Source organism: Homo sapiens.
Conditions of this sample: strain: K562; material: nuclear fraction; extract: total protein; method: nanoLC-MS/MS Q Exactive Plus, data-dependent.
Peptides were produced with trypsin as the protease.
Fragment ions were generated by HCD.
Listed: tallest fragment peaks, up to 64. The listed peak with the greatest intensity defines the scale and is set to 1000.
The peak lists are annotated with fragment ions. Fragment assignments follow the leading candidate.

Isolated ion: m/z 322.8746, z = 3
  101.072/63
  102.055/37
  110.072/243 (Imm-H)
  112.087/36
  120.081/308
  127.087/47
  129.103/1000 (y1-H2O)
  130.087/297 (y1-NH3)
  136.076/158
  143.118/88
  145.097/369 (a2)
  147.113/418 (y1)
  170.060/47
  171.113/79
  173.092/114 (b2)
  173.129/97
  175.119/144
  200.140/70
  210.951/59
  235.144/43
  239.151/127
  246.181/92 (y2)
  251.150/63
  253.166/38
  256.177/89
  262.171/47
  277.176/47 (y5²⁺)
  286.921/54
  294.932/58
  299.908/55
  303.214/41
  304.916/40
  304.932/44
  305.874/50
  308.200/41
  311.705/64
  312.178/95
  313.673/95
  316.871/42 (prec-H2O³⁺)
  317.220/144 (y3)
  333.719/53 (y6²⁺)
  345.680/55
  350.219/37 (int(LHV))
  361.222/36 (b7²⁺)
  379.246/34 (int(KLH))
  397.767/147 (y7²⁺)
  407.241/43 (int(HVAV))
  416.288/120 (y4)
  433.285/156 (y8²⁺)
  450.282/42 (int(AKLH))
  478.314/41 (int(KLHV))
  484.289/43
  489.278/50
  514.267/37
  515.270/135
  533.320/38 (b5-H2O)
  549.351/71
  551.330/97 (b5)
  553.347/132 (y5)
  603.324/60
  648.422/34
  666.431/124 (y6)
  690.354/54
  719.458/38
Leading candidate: TAKLHVAVK, high, 99%
Mods: none
Monoisotopic mass: 965.6022 Da
Share of listed intensity explained: 58%
Neutral mass: 965.602 Da
Residues the ladder does not order: none